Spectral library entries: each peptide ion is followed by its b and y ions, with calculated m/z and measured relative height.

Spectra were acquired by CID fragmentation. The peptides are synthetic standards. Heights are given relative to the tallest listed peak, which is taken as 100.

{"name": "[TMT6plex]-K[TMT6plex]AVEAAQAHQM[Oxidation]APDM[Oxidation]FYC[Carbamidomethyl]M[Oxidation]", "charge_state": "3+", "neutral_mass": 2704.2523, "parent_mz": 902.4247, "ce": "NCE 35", "mass_to_charge": [326.084,443.792,479.310,489.147,514.829,578.858,587.428,614.377,636.216,682.906,739.764,746.935,757.534,775.283,783.251,820.453,839.312,855.972,874.830,886.576,957.613,962.012,995.331,1028.651,1035.529,1066.368,1109.063,1156.709,1190.595,1213.403,1227.746,1270.610,1341.462,1364.805,1478.521,1710.936], "ab": [12,3,2,8,2,7,2,8,6,7,23,10,3,1,5,31,10,89,14,3,2,33,23,2,27,8,51,3,100,2,4,12,2,2,1,1], "annotation": ["y2","b4++","b5++","y3","b6++","b7++","b1","b8++","y4","b9++","y11++","b10++","b3","y12++","y5","b11++","y13++","b12++","y14++","b4","b5","b14++","y7","b6","b15++","y8","b16++","b7","b17++","y9","b8","b18++","y10","b9","y11","b12"]}

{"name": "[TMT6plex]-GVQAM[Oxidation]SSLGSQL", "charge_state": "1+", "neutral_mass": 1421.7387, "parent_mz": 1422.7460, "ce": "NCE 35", "mass_to_charge": [514.319,517.298,585.356,604.330,691.362,732.391,819.423,838.398,906.455,909.435,1019.539,1037.493,1076.561,1163.593,1291.651], "ab": [51,2,65,2,3,32,23,2,45,6,75,3,45,57,100], "annotation": ["b3","y5","b4","y6","y7","b5","b6","y8","b7","y9","b8","y10","b9","b10","b11"]}

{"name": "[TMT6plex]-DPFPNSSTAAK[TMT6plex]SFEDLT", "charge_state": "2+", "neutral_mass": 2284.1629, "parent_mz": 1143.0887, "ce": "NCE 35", "mass_to_charge": [345.197,442.250,570.311,589.318,605.829,624.288,656.353,686.371,699.869,711.320,743.385,787.933,800.414,831.449,848.933,887.446,904.983,922.467,969.504,970.994,974.478,1027.018,1068.578,1075.526,1083.560,1146.563,1210.652,1217.600,1311.699,1398.731,1485.763,1599.806,1696.859,1940.980], "ab": [9,2,1,8,1,1,2,3,3,1,2,9,4,7,5,3,5,3,15,7,2,100,7,7,47,2,3,4,3,3,4,1,10,10], "annotation": ["b1","b2","y8++","b3","y9++","y5","y10++","b4","y11++","y6","y12++","b11++","b5","b12++","y14++","b6","b13++","y15++","b14++","y16++","b7","b15++","y7","b8","b16++","b9","y9","b10","y10","y11","y12","y13","y14","y16"]}

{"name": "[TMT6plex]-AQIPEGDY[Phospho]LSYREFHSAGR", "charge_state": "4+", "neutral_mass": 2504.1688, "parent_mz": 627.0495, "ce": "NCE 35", "mass_to_charge": [264.138,301.207,337.672,390.210,402.193,403.863,429.266,441.558,480.244,522.568,527.268,542.350,560.910,561.776,579.918,605.292,655.283,661.834,674.337,692.977,705.996,735.007,735.664,758.686,768.445,783.348,825.467,840.862,851.906,869.373,916.427,933.894,940.494,982.420,989.961], "ab": [2,3,4,5,1,1,33,3,2,4,5,65,4,12,29,13,100,6,2,3,6,3,1,1,11,12,2,9,2,39,9,11,2,35,4], "annotation": ["y5++","b1","y6++","y4","y7++","y10+++","b2","y11+++","y8++","y12+++","y5","b3","y13+++","y9++","y14+++","y10++","y16+++","y11++","y6","y17+++","b15+++","b16+++","y18+++","b17+++","b5","y12++","b6","y13++","b12++","y14++","b13++","y15++","b7","y16++","b14++"]}

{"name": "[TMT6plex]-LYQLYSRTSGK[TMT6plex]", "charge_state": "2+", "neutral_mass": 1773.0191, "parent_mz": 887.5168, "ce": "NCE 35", "mass_to_charge": [343.254,376.276,389.243,432.759,433.297,506.318,514.290,520.329,570.832,577.332,621.377,627.856,634.376,671.372,699.883,716.393,747.460,777.478,864.510,910.524,997.556,1027.573,1140.657,1153.657,1254.704,1268.716,1341.736,1398.758,1431.779], "ab": [40,18,3,3,17,44,3,26,6,8,40,4,97,6,10,24,69,18,100,29,11,72,44,32,15,33,7,10,100], "annotation": ["b1","y1","y5++","y6++","y2","b2","y7++","y3","y8++","b7++","y4","b8++","b3","b9++","b10++","y10++","b4","y5","y6","b5","b6","y7","y8","b7","b8","y9","b9","b10","y10"]}

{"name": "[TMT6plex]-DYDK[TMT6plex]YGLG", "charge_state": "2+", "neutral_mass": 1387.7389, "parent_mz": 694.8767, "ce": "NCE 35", "mass_to_charge": [345.197,490.776,508.260,522.782,572.308,600.819,623.287,657.361,766.466,881.493,980.545,1044.556,1143.609], "ab": [19,24,5,4,40,61,100,46,81,7,2,18,1], "annotation": ["b1","b4++","b2","y7++","b5++","b6++","b3","b7++","y5","y6","b4","y7","b5"]}

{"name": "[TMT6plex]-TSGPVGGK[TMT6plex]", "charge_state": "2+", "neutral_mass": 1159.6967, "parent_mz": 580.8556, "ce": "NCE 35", "mass_to_charge": [295.197,331.218,343.724,372.234,376.276,415.750,418.250,433.297,475.271,490.319,572.324,589.387,671.393,686.440,728.414,743.461,785.435,830.493], "ab": [7,17,1,1,15,10,13,11,22,31,100,7,18,27,7,22,7,35], "annotation": ["y4++","b1","y5++","y6++","y1","y7++","b2","y2","b3","y3","b4","y4","b5","y5","b6","y6","b7","y7"]}

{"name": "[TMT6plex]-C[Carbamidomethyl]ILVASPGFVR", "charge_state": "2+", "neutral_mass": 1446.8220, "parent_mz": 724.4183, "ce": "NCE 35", "mass_to_charge": [274.187,331.685,390.201,416.737,421.256,473.279,478.277,503.285,529.821,575.330,616.369,662.362,733.399,786.474,832.468,873.507,945.552,1027.581,1058.636,1174.649,1273.718], "ab": [5,7,73,17,1,2,2,64,22,35,95,46,74,74,70,74,100,11,63,15,21], "annotation": ["y2","y6++","b1","y8++","y3","y9++","y4","b2","y10++","y5","b3","y6","y7","b5","y8","b6","y9","b8","y10","b9","b10"]}

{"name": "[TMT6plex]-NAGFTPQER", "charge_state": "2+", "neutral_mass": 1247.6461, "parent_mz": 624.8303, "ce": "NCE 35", "mass_to_charge": [175.119,304.162,315.664,344.213,415.250,432.220,472.272,529.273,619.340,630.321,720.388,777.389,817.441,834.410,905.448,945.499,1074.542], "ab": [2,3,1,35,23,2,22,32,8,5,100,9,2,50,45,19,42], "annotation": ["y1","y2","y5++","b1","b2","y3","b3","y4","b4","y5","b5","y6","b6","y7","y8","b7","b8"]}

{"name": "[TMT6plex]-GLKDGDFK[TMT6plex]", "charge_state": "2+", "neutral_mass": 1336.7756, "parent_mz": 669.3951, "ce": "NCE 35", "mass_to_charge": [350.713,376.276,400.276,469.761,481.761,523.344,526.303,528.371,638.371,643.398,695.393,700.419,810.419,815.446,938.514,962.514], "ab": [2,100,69,1,29,5,2,13,83,7,2,1,61,2,27,4], "annotation": ["b5++","y1","b2","y6++","b7++","y2","y7++","b3","y3","b4","y4","b5","y5","b6","y6","b7"]}